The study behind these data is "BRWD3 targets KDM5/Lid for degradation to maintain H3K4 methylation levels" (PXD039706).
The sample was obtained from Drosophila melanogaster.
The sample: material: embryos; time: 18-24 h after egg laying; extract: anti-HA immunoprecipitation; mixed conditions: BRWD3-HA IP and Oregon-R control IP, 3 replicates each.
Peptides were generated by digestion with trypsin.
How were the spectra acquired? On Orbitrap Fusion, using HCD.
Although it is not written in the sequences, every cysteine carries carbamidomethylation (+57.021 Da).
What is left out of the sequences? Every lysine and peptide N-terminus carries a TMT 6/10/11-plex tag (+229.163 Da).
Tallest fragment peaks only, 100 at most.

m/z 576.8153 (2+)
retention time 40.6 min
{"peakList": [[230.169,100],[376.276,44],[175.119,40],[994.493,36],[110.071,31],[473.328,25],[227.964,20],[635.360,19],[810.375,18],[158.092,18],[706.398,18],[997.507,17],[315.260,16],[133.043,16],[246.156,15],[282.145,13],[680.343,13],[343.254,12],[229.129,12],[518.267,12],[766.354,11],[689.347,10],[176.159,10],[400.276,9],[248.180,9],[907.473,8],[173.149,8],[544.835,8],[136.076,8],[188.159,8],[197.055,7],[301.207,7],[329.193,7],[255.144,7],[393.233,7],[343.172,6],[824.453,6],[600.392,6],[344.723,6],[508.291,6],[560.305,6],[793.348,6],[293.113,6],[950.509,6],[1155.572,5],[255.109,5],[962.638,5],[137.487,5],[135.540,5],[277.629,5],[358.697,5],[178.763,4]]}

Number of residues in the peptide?
8 amino acid residues.

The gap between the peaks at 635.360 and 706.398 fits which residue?
The match is alanine (A): gap 71.038, residue mass 71.037.

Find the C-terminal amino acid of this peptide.
Arginine (R)

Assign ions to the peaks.
175.119 y1 +R, 246.156 y2 +A, 518.267 y5 +ASN, 810.375 y7 +YE, 343.254 b1 +I, 635.360 b3 +YE, 706.398 b4 +A, 907.473 b6 +SN, 158.092 y1-NH3, 229.129 y2-NH3, 343.172 y3-NH3, 793.348 y7-NH3, 315.260 a1, 136.076 imm(Y), 230.169 whole tag

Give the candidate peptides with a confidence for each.
IYEASNAR [very high]

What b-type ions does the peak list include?
b1, b3, b4 and b6.

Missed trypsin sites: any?
Count: 0.

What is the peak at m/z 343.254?
m/z 343.254, ion b1, the first residue (I), charge 1+.

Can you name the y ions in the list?
y1, y2, y5 and y7.